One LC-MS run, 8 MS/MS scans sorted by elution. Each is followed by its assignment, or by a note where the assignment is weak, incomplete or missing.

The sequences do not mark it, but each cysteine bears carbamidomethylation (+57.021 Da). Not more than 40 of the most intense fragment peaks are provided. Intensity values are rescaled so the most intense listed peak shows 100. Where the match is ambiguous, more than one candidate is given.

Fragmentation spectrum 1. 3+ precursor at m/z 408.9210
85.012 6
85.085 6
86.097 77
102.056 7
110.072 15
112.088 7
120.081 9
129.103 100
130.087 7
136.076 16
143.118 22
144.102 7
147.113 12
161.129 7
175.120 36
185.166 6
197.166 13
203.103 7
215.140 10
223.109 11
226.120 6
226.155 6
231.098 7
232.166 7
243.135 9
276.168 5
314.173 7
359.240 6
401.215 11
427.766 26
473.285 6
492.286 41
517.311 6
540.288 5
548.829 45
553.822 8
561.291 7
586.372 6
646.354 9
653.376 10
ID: KIEAIIRPER 95%
Peak labels: y1 = 175.120; y3 = 401.215; y7(2+) = 427.766; y8(2+) = 492.286; y9(2+) = 548.829; y4-NH3 = 540.288; y5-NH3 = 653.376; b9-NH3(2+) = 517.311; int(IE-CO) = 215.140; int(IE) = 243.135; int(IEA) = 314.173; imm(L/I) = 86.097; imm(E) = 102.056; imm(R-NH3) = 112.088

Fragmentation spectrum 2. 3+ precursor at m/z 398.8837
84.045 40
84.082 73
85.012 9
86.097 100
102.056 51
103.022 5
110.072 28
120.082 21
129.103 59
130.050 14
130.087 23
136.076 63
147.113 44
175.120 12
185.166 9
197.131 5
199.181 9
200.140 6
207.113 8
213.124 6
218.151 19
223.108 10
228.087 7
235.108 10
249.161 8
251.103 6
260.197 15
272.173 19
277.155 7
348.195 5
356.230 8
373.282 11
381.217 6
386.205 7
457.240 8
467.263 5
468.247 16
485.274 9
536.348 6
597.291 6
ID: KNIELESYAK 98%
Peak labels: y1 = 147.113; y2 = 218.151; y3 = 381.217; y4 = 468.247; y5 = 597.291; b3 = 356.230; b4 = 485.274; y1-H2O = 129.103; y1-NH3 = 130.087; y2-H2O = 200.140; b4-H2O = 467.263; imm(E-H2O) = 84.045; imm(K-NH3) = 84.082; imm(L/I) = 86.097; imm(E) = 102.056; imm(Y) = 136.076
Probable co-eluting peptide: KQEAEAYLIK, charge 3, m/z 398.23; its peaks: y2 = 260.197; y3 = 373.282; b3 = 386.205; b4 = 457.240; y4 = 536.348

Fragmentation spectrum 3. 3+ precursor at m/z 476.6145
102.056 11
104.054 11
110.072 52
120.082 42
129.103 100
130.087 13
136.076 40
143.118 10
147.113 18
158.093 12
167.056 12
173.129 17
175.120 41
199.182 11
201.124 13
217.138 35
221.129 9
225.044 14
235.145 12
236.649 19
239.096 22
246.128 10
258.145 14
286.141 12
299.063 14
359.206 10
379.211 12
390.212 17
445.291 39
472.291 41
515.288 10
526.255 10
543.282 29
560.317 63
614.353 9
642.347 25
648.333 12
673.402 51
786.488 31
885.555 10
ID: no reliable match

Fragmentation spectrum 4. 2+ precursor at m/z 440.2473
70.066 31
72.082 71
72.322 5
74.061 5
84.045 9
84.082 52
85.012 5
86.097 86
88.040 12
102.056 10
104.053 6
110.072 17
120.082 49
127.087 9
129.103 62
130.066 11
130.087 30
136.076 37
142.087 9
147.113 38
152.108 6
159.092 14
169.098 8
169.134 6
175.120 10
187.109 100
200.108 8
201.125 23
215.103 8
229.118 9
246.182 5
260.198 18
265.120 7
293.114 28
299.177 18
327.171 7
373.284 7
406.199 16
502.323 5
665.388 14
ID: DVYELLK 85%
Peak labels: y1 = 147.113; y2 = 260.198; y3 = 373.284; y4 = 502.323; y5 = 665.388; b2 = 215.103; y1-H2O = 129.103; y1-NH3 = 130.087; a1 = 88.040; a2 = 187.109; int(YE-CO) = 265.120; int(YE) = 293.114; int(YEL) = 406.199; imm(V) = 72.082; imm(E-H2O) = 84.045; imm(K-NH3) = 84.082; imm(L/I) = 86.097; imm(E) = 102.056; imm(Y) = 136.076

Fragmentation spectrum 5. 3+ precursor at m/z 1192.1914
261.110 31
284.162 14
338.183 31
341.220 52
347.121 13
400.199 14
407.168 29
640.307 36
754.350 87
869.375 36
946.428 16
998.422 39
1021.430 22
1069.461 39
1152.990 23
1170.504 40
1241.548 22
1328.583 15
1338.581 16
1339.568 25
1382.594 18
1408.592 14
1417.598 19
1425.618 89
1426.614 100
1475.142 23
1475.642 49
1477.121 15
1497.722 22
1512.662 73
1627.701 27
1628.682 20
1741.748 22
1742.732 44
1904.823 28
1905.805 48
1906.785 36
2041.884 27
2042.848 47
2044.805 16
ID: no peptide assigned

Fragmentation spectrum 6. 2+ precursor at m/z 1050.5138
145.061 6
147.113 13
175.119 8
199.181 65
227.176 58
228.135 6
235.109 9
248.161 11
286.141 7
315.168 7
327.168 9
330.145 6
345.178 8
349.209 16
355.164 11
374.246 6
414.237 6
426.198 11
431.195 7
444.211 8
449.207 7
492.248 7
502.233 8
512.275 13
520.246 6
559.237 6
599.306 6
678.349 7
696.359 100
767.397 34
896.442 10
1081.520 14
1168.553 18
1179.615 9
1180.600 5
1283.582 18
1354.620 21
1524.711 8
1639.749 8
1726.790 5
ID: unidentified

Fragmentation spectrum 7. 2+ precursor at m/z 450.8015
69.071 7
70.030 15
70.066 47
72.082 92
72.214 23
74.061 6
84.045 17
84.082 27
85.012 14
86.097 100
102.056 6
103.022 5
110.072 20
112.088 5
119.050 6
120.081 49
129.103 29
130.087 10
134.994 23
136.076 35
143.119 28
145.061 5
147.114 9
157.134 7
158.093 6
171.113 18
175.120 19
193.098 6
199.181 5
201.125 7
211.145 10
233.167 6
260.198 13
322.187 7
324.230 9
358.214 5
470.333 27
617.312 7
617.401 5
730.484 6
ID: VALFPLLK 85%
Peak labels: y1 = 147.114; y2 = 260.198; y4 = 470.333; y5 = 617.401; y6 = 730.484; b2 = 171.113; y1-H2O = 129.103; y1-NH3 = 130.087; a2 = 143.119; int(PL) = 211.145; int(PLL) = 324.230; int(LFP) = 358.214; imm(P) = 70.066; imm(V) = 72.082; imm(K-NH3) = 84.082; imm(L/I) = 86.097; imm(F) = 120.081

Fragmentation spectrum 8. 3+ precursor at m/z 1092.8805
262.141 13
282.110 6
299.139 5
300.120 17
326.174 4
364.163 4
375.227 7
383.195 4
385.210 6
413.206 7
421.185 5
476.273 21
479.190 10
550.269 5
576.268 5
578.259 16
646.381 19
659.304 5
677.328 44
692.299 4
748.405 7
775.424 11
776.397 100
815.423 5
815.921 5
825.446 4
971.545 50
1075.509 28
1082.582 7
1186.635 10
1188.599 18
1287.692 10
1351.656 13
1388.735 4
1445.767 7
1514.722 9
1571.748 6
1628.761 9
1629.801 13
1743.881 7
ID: not identified

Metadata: Species listed for the study: Candidatus Kuenenia stuttgartensis and Candidatus Brocadia sapporoensis. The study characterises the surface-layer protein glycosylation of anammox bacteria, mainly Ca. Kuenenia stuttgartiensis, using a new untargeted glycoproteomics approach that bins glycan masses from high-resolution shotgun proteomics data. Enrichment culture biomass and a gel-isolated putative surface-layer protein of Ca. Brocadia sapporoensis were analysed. Sample details: material: enrichment culture biomass. Digestion enzyme: trypsin. Instrument = Q Exactive; fragmentation = HCD.